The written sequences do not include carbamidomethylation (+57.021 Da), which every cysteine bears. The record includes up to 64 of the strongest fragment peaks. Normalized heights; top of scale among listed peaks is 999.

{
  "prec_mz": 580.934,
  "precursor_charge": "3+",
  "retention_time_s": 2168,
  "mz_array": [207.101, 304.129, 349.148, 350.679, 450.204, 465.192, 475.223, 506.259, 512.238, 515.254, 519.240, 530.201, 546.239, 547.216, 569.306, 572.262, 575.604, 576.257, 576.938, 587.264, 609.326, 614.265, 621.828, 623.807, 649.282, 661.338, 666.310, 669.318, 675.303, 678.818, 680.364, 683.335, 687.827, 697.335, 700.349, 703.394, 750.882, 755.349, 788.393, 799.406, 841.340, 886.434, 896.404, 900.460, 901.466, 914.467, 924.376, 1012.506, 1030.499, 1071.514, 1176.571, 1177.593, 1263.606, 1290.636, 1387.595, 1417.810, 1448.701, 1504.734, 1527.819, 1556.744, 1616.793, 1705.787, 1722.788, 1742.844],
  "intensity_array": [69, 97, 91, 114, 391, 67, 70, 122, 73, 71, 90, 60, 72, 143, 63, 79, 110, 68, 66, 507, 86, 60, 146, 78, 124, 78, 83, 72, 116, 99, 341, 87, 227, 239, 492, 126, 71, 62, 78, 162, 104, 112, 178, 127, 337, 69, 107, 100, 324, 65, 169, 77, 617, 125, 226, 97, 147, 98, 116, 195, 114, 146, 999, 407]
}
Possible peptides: {"QGYESFETVLHN[Deamidated]GMK": "good"}
Modified residues: deamidation on N12; Calculated mass: 1739.7825 Da; Matched intensity: 34%; Cleavages seen: 10 of 14; From protein: Glyoxylase, beta-lactamase superfamily II (SAMN05444388_102452, A0A1M5JAZ9); Measured neutral mass: 1739.780 Da
Annotated peaks: 349.15 b(3), 350.68 y(6)++, 450.20 y(4), 506.26 y(9)-H2O++, 515.25 y(9)++, 519.24 y(13)+++, 547.22 b(5)-H2O, 587.26 y(5), 687.83 y(12)-H2O++, 700.35 y(6), 799.41 y(7), 841.34 b(7), 900.46 y(8), 924.38 b(8)-H2O, 1176.57 y(10), 1263.61 y(11)

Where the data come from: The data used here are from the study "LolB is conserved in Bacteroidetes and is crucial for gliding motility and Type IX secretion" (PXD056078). The sample was taken from Flavobacterium johnsoniae. Proteins were proteolysed with trypsin. The spectra were recorded on timsTOF Pro.